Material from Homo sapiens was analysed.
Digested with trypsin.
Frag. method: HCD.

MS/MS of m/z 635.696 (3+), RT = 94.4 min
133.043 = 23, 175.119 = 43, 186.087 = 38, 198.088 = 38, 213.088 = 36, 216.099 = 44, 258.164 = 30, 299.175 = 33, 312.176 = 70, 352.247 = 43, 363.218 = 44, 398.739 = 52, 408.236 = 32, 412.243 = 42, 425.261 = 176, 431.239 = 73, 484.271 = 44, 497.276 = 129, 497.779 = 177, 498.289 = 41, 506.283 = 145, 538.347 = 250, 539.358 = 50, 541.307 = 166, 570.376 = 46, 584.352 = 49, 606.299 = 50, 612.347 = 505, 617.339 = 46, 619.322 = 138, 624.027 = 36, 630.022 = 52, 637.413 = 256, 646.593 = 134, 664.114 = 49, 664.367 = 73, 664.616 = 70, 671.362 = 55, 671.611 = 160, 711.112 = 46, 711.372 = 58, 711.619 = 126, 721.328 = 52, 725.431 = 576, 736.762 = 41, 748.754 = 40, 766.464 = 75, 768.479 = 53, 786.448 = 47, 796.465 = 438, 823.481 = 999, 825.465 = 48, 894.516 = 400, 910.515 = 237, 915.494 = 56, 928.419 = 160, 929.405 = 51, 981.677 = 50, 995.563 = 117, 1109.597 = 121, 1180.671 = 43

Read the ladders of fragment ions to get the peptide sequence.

The precursor at m/z 635.696 with charge 3+ has a neutral mass of 1904.066 Da.

y series | from C-terminus | start H2O + H+ (19.018):
y1 175.119: +156.101 = R
y2 312.176: +137.057 = H
y3 425.261: +113.085 = L/I
y4 538.347: +113.086 = L/I
y5 637.413: +99.066 = V
y6 766.464: +129.051 = E
y7 823.481: +57.017 = G
y8 894.516: +71.035 = A
y9 995.563: +101.047 = T
y10 1109.597: +114.034 = N
Taking the last y ion from MH+ leaves 795.48 = a gap, not read here

b series from the N-terminal end, starting value H+ (1.007):
b? 541.307: +540.300 = a gap, not read here
b? 612.347: +71.040 = A
b? 725.431: +113.084 = L/I
b? 796.465: +71.034 = A
b? 910.515: +114.050 = N

Sequence with mass gaps: <540.300>ALANTAGEVLLHR. I and L are not distinguished.

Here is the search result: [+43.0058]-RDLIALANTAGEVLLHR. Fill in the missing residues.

- [+43.0058]-RDLI: calculated 540.302, observed 540.300
Its calculated mass is 1904.059 Da, and the precursor gives 1904.066.

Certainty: 99%
Fragment matches: 175.119 y1, 186.087 internal AN, 198.088 internal NT-H2O, 216.099 internal NT, 312.176 y2, 363.218 b6++, 398.739 b7++, 408.236 y3-NH3, 412.243 y7++, 425.261 y3, 497.276 b9-H2O++, 498.289 y9++, 506.283 b9++, 538.347 y4, 541.307 b4, 584.352 a5, 612.347 b5, 630.022 precursor-NH3+++, 637.413 y5, 725.431 b6, 766.464 y6, 796.465 b7, 823.481 y7, 894.516 y8, 910.515 b8, 995.563 y9, 1109.597 y10